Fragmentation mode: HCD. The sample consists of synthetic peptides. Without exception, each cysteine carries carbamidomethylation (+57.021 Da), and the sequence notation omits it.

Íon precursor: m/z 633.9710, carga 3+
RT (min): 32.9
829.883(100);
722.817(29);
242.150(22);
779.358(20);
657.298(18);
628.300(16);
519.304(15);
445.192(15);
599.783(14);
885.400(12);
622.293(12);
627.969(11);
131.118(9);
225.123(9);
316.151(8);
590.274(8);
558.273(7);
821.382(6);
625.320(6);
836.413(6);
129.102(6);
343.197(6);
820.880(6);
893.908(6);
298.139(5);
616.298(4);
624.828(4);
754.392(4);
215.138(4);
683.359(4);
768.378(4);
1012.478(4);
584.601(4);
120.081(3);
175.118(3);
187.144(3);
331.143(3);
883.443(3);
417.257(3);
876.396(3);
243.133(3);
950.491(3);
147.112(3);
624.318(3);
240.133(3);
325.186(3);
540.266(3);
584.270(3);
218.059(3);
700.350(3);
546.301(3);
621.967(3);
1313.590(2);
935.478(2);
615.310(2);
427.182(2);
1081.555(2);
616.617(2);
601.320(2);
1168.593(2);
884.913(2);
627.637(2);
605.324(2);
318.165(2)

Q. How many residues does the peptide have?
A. 15 residues.

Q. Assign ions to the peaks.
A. 175.118 [y1+] | 187.144 [int TL-CO] | 215.138 [int TL] | 225.123 [b2-NH3+] | 242.150 [b2+] | 325.186 [b3-H2O+] | 343.197 [b3+] | 417.257 [y3+] | 546.301 [y4+] | 599.783 [y9++] | 627.969 [parent-H2O+++] | 628.300 [parent-NH3+++] | 657.298 [y10++] | 683.359 [y5+] | 722.817 [y11++] | 754.392 [y6+] | 779.358 [y12++] | 820.880 [y13-H2O++] | 821.382 [y13-H2O++ iso1] | 829.883 [y13++] | 883.443 [y7+] | 884.913 [y14-H2O++] | 885.400 [y14-NH3++] | 893.908 [y14++] | 1012.478 [y8+] | 1313.590 [y10+]

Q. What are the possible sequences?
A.
#1 LQTLMDWEEAHEKNR: 0.99